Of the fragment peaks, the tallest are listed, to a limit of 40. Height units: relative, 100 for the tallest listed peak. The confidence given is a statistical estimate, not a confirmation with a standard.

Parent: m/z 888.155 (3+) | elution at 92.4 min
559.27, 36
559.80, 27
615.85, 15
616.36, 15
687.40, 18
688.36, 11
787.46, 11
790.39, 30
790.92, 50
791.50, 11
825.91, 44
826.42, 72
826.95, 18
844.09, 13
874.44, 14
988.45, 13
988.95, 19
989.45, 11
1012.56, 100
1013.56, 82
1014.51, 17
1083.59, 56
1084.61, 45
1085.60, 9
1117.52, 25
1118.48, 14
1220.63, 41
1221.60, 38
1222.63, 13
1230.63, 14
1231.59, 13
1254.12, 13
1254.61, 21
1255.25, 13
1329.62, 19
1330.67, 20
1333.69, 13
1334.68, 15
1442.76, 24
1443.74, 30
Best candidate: (+304.21)-PELTENEIVIHAPLDVVWQR [0.90]
Molecular formula: C115[13C]7H193N29[15N]2O35; Calculated monoisotopic mass: 2661.4451 Da; Explained intensity: 68%; Backbone bonds with an ion: 7 of 19; Organism: Streptomyces formicae; Order not shown by the fragments: P1-E7, P13-D15, V16-R20
Marked peaks:
mz,ion
559.27,y14+++ or b7++
615.85,b8++
616.36,a3
687.40,y5
790.92,b11++
826.42,b12++
874.44,b5 or b13++
988.95,b15++
1012.56,y8
1013.56,y8 isotope
1083.59,y9
1084.61,y9 isotope
1117.52,b7
1118.48,b7 isotope
1220.63,y10
1221.60,y10 isotope
1230.63,b8
1231.59,b8 isotope
1329.62,b9
1333.69,y11
1442.76,b10

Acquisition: Sample organism: Streptomyces formicae. Sample details: material: whole-cell biomass; medium: SFM agar; time: 5 days growth. enzyme=trypsin. Acquired on Orbitrap Eclipse with CID. Low-resolution MS/MS; allow 0.5 m/z on fragment masses.